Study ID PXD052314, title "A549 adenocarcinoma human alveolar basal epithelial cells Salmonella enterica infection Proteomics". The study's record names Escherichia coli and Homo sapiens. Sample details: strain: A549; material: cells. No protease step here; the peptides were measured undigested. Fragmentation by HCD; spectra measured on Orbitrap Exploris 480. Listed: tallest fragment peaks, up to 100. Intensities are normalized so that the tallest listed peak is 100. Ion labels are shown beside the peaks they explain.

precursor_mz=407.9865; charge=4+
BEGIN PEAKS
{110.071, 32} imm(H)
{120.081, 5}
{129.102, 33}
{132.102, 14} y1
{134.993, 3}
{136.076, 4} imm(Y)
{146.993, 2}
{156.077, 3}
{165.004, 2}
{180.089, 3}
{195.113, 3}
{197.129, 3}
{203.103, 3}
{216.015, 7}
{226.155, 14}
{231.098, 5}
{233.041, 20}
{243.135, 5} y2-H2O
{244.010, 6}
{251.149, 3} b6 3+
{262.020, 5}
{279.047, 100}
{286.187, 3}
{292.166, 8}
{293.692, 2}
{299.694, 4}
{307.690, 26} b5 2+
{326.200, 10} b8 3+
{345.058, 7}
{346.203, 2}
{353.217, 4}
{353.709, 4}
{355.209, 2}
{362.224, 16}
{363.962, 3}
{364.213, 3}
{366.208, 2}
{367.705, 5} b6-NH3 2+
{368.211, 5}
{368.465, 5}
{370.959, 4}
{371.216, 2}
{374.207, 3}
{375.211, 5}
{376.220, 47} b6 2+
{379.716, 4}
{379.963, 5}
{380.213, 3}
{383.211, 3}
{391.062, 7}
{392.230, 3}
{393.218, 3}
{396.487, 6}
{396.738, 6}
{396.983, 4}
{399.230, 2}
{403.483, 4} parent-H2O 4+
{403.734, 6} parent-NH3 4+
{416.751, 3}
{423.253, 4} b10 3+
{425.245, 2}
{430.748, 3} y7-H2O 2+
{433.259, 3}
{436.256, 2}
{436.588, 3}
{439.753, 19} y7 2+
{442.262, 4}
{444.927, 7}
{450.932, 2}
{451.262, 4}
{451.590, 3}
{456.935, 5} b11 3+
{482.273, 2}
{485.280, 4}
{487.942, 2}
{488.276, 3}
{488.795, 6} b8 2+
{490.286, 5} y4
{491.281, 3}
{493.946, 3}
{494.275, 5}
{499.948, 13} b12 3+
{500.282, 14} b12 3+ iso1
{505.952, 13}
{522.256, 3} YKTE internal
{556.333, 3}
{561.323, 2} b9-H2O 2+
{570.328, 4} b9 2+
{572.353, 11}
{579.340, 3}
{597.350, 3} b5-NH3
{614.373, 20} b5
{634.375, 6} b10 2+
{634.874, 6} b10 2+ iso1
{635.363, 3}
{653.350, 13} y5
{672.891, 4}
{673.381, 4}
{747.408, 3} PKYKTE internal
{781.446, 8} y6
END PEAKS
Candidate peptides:
1. RSLTRHPKYKTEL - firm
Chemical formula: C72H121N23O20 | Bonds covered: 8 of 12 | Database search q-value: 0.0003 | Neutral mass: 1627.917 Da | Stretches of unproven order: R1-R5